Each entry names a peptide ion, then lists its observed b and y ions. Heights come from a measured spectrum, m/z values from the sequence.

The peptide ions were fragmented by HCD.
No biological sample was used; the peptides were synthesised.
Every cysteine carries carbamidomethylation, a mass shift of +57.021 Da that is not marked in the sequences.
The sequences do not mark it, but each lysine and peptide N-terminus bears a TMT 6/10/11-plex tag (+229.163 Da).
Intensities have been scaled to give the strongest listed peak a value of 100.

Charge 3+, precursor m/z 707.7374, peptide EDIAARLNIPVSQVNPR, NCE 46
175.119|35.0 = y1;
272.172|57.0 = y2;
307.174|2.0 = y5^2;
359.213|20.0 = b1;
386.215|9.0 = y3;
443.253|11.0 = b6^2;
474.240|100.0 = b2;
485.283|9.0 = y4;
499.795|2.0 = b7^2;
556.817|49.0 = b8^2;
587.324|48.0 = b3;
613.359|38.0 = b9^2;
658.361|61.0 = b4;
661.885|11.0 = b10^2;
700.374|24.0 = y6;
711.419|10.0 = b11^2;
729.398|23.0 = b5;
754.935|8.0 = b12^2;
799.442|11.0 = y7;
818.965|7.0 = b13^2;
824.486|8.0 = y15^2;
896.495|60.0 = y8;
1009.579|6.0 = y9;
1112.626|4.0 = b8;
1123.622|7.0 = y10;
1236.706|8.0 = y11

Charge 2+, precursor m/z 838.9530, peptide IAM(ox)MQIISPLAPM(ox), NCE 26
166.053|5.0 = y1;
263.106|100.0 = y2;
334.143|10.0 = y3;
544.280|9.0 = y5;
631.312|4.0 = y6;
820.426|4.0 = b5;
933.510|6.0 = b6;
1046.594|15.0 = b7;
1133.626|17.0 = b8;
1343.763|4.0 = b10;
1414.800|20.0 = b11

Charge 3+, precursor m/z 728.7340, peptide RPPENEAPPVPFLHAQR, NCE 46
175.119|79.0 = y1;
256.140|10.0 = y4^2;
290.692|4.0 = b3^2;
303.178|15.0 = y2;
312.682|3.0 = y5^2;
355.213|36.0 = b4^2;
374.215|34.0 = y3;
386.217|3.0 = y6^2;
386.271|69.0 = b1;
412.235|53.0 = b5^2;
434.743|8.0 = y7^2;
476.756|100.0 = b6^2;
511.274|39.0 = y4;
512.275|72.0 = b7^2;
560.801|44.0 = b8^2;
609.327|7.0 = b9^2;
624.358|27.0 = y5;
658.862|8.0 = b10^2;
709.419|18.0 = b4;
771.426|23.0 = y6;
823.462|29.0 = b5;
868.479|86.0 = y7;
952.505|58.0 = b6;
967.547|11.0 = y8;
1005.542|4.0 = b16^2;
1023.542|24.0 = b7;
1064.600|26.0 = y9;
1161.653|12.0 = y10

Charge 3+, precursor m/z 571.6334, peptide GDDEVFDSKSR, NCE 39
175.119|20.0 = y1;
262.151|2.0 = y2;
287.192|4.0 = b1;
310.208|1.0 = y3^2;
353.724|100.0 = y4^2;
402.219|15.0 = b2;
411.238|4.0 = y5^2;
484.772|5.0 = y6^2;
517.246|40.0 = b3;
534.306|21.0 = y7^2;
598.827|26.0 = y8^2;
646.288|41.0 = b4;
656.341|15.0 = y9^2;
706.441|7.0 = y4;
713.854|2.0 = y10^2;
726.375|7.0 = b9^2;
745.357|19.0 = b5;
769.891|19.0 = b10^2;
821.468|4.0 = y5;
892.425|2.0 = b6;
968.536|5.0 = y6;
1007.452|19.0 = b7

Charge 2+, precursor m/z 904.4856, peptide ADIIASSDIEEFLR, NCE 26
175.119|26.0 = y1;
288.203|4.0 = y2;
301.207|22.0 = b1;
416.234|100.0 = b2;
435.271|21.0 = y3;
529.318|43.0 = b3;
564.314|24.0 = y4;
642.402|41.0 = b4;
713.440|25.0 = b5;
800.472|10.0 = b6;
806.441|55.0 = y6;
887.504|3.0 = b7;
921.468|4.0 = y7;
1002.531|42.0 = b8;
1008.500|7.0 = y8;
1095.532|12.0 = y9;
1166.569|23.0 = y10;
1244.657|10.0 = b10;
1279.653|16.0 = y11;
1373.700|9.0 = b11;
1392.737|24.0 = y12;
1507.764|8.0 = y13

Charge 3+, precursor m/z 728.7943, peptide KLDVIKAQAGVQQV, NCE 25
246.145|50.0 = y2;
350.760|3.8 = b2^2;
374.203|30.8 = y3;
408.273|69.2 = b3^2;
457.807|11.5 = b4^2;
514.349|15.4 = b5^2;
530.293|7.7 = y5;
601.330|11.5 = y6;
692.978|53.8 = b6^2;
792.526|46.2 = b8^2;
800.426|7.7 = y8;
828.045|46.2 = b9^2;
856.556|26.9 = b10^2;
906.090|100.0 = b11^2;
970.119|92.3 = b12^2;
1034.148|7.7 = b13^2;
1369.836|3.8 = y11

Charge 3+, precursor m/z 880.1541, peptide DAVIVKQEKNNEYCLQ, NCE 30
147.076|94.4 = y1;
260.160|61.1 = y2;
345.197|100.0 = b1;
416.234|55.5 = b2;
420.191|27.8 = y3;
515.303|88.9 = b3;
542.860|61.1 = b6^2;
583.254|11.1 = y4;
606.889|38.9 = b7^2;
628.387|72.2 = b4;
671.411|77.8 = b8^2;
727.455|44.4 = b5;
850.040|16.7 = b9^2;
907.061|27.8 = b10^2;
956.504|16.7 = y11^2;
964.083|22.2 = b11^2;
1006.038|22.2 = y12^2;
1028.604|66.6 = b12^2;
1062.580|22.2 = y13^2;
1084.713|11.1 = b6;
1110.136|33.3 = b13^2;
1112.114|27.8 = y14^2;
1147.633|27.8 = y15^2;
1190.151|33.3 = b14^2;
1246.693|22.2 = b15^2;
1297.641|16.7 = y8;
1341.814|5.6 = b8;
1426.683|11.1 = y9;
1554.742|5.6 = y10